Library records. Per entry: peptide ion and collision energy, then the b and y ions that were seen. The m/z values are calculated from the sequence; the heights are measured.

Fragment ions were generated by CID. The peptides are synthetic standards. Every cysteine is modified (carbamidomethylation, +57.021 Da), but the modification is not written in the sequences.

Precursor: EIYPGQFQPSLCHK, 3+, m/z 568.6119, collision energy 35
```
222.605 | 1 <y3++>
243.134 | 5 <b2+>
284.172 | 1 <y2+>
322.663 | 1 <y5++>
371.189 | 17 <y6++>
406.197 | 4 <b3+>
435.219 | 8 <y7++>
444.202 | 1 <y3+>
503.250 | 1 <b4+>
508.753 | 45 <y8++>
557.286 | 9 <y4+>
560.271 | 10 <b5+>
572.782 | 1 <y9++>
601.293 | 36 <y10++>
644.318 | 1 <y5+>
649.819 | 7 <y11++>
688.330 | 3 <b6+>
731.351 | 100 <y12++>
741.371 | 9 <y6+>
779.361 | 1 <b13++>
787.893 | 1 <y13++>
835.398 | 2 <b7+>
869.430 | 1 <y7+>
963.457 | 1 <b8+>
1016.498 | 1 <y8+>
1201.578 | 1 <y10+>
1260.626 | 1 <b11+>
```

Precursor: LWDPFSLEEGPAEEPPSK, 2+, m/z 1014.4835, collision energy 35
```
300.171 | 5 <b2+>
331.198 | 3 <y3+>
415.198 | 8 <b3+>
428.250 | 56 <y4+>
456.227 | 1 <y9++>
512.250 | 1 <b4+>
520.748 | 1 <y10++>
557.293 | 13 <y5+>
585.270 | 1 <y11++>
659.319 | 6 <b5+>
685.328 | 1 <y13++>
686.336 | 6 <y6+>
746.351 | 7 <b6+>
757.373 | 1 <y7+>
758.862 | 2 <y14++>
807.388 | 100 <y15++>
854.425 | 25 <y8+>
859.435 | 24 <b7+>
864.902 | 31 <y16++>
911.447 | 52 <y9+>
957.941 | 2 <y17++>
988.477 | 15 <b8+>
1040.490 | 27 <y10+>
1117.520 | 27 <b9+>
1169.532 | 40 <y11+>
1174.542 | 13 <b10+>
1271.594 | 1 <b11+>
1282.616 | 12 <y12+>
1342.631 | 3 <b12+>
1369.648 | 15 <y13+>
1471.674 | 9 <b13+>
1516.717 | 2 <y14+>
1600.717 | 34 <b14+>
1613.769 | 16 <y15+>
1697.769 | 1 <b15+>
1728.796 | 8 <y16+>
1794.822 | 1 <b16+>
1881.854 | 1 <b17+>
```

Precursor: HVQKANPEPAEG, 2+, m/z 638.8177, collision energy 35
```
205.082 | 2 <y2+>
237.135 | 19 <b2+>
276.119 | 2 <y3+>
339.688 | 1 <b6++>
365.193 | 3 <b3+>
373.172 | 52 <y4+>
388.214 | 1 <b7++>
452.735 | 6 <b8++>
456.725 | 1 <y9++>
493.288 | 4 <b4+>
501.262 | 4 <b9++>
502.214 | 4 <y5+>
520.754 | 1 <y10++>
536.780 | 29 <b10++>
564.325 | 4 <b5+>
570.288 | 4 <y11++>
599.267 | 24 <y6+>
601.302 | 73 <b11++>
678.368 | 33 <b6+>
713.310 | 7 <y7+>
775.421 | 2 <b7+>
784.347 | 2 <y8+>
904.464 | 100 <b8+>
912.442 | 9 <y9+>
1001.516 | 1 <b9+>
1040.501 | 41 <y10+>
1072.553 | 1 <b10+>
1139.569 | 10 <y11+>
```

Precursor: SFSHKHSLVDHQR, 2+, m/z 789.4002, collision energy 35
```
303.178 | 2 <y2+>
440.236 | 78 <y3+>
459.199 | 11 <b4+>
555.263 | 12 <y4+>
569.786 | 2 <b10++>
587.294 | 43 <b5+>
628.834 | 14 <y10++>
638.315 | 7 <b11++>
654.332 | 7 <y5+>
672.350 | 12 <y11++>
702.344 | 4 <b12++>
724.353 | 2 <b6+>
767.416 | 18 <y6+>
811.385 | 5 <b7+>
854.448 | 27 <y7+>
924.469 | 7 <b8+>
991.507 | 100 <y8+>
1023.537 | 4 <b9+>
1119.602 | 21 <y9+>
1138.564 | 42 <b10+>
1275.623 | 4 <b11+>
```

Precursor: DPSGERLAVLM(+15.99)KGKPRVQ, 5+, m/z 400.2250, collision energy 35
```
147.076 | 29 <y1+>
213.087 | 81 <b2+>
246.145 | 5 <y2+>
250.153 | 22 <y4++>
271.508 | 14 <y7+++>
300.119 | 38 <b3+>
314.200 | 11 <y5++>
342.711 | 33 <y6++>
357.140 | 37 <b4+>
358.215 | 41 <y9+++>
402.246 | 2 <y3+>
406.759 | 22 <y7++>
413.706 | 17 <b8++>
414.917 | 68 <y11+++>
438.568 | 22 <b12+++>
452.611 | 84 <y12+++>
457.575 | 68 <b13+++>
463.241 | 68 <b9++>
480.276 | 74 <y8++>
486.183 | 97 <b5+>
499.299 | 53 <y4+>
500.273 | 31 <b14+++>
504.645 | 35 <y13+++>
519.783 | 8 <b10++>
536.818 | 89 <y9++>
547.659 | 71 <y14+++>
566.666 | 36 <y15+++>
584.658 | 10 <b16+++>
586.353 | 100 <y10++>
593.300 | 8 <b11++>
595.677 | 7 <y16+++>
621.871 | 9 <y11++>
627.394 | 6 <y5+>
628.028 | 3 <y17+++>
642.284 | 2 <b6+>
657.348 | 2 <b12++>
678.413 | 16 <y12++>
684.415 | 6 <y6+>
755.368 | 1 <b7+>
756.464 | 1 <y13++>
798.432 | 1 <b15++>
812.510 | 1 <y7+>
820.985 | 1 <y14++>
826.405 | 2 <b8+>
849.496 | 1 <y15++>
925.474 | 2 <b9+>
```